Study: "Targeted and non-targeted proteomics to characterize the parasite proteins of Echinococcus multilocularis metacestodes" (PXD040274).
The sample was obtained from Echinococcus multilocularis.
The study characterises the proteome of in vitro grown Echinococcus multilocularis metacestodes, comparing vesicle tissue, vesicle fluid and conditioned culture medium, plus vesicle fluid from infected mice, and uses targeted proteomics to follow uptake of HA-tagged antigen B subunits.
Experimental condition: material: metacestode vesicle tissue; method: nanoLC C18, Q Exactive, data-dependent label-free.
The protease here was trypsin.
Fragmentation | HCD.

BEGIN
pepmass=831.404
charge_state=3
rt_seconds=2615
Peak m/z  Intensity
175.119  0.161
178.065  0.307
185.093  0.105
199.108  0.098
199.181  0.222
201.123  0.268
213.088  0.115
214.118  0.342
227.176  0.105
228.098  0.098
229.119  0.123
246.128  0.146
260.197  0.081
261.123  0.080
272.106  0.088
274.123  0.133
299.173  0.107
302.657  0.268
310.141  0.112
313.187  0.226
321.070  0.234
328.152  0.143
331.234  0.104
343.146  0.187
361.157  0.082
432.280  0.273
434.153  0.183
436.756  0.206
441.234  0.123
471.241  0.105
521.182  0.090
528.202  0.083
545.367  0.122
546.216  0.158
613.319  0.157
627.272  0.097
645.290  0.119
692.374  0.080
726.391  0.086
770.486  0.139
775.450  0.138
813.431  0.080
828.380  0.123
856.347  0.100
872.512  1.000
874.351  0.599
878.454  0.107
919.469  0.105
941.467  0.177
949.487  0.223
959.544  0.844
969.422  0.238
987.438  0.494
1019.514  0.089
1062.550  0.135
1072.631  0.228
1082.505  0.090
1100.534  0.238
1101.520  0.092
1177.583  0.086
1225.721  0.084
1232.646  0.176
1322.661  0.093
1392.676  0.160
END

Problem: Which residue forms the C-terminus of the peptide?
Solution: Lysine, written K.

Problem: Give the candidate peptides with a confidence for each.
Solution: TGSAGGDVNDIIC[+57.0215]C[+57.0215]LSPTEITALK
Estimated confidence: 0.99

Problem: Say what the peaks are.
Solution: {"y8": 872.512, "y9": 959.544, "b10": 874.351, "b11": 987.438, "internal VN": 214.118, "y4": 432.280, "internal LS": 201.123, "b12": 1100.534, "b11-H2O": 969.422, "internal C[+57.0215]C[+57.0215]": 321.070, "y10": 1072.631, "internal II-CO": 199.181, "y8++": 436.756, "internal C[+57.0215]LS-H2O": 343.146, "internal IC[+57.0215]C[+57.0215]": 434.153, "y11": 1232.646, "y12": 1392.676, "b7": 546.216, "internal PTEITA": 613.319, "internal IC[+57.0215]-CO": 246.128, "internal PTE": 328.152, "y7": 775.450, "internal IC[+57.0215]": 274.123, "internal DI": 229.119, "internal PTEI": 441.234, "y5": 545.367, "b8": 645.290, "internal PTE-H2O": 310.141, "internal II": 227.176, "internal SP": 185.093, "y3": 331.234, "b10-H2O": 856.347, "b3-H2O": 228.098, "internal PT": 199.108, "b8-H2O": 627.272, "b12-H2O": 1082.505, "internal C[+57.0215]C[+57.0215]LS": 521.182, "b7-H2O": 528.202, "internal C[+57.0215]LS": 361.157, "y2": 260.197}

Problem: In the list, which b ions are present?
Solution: b7, b8, b10, b11 and b12.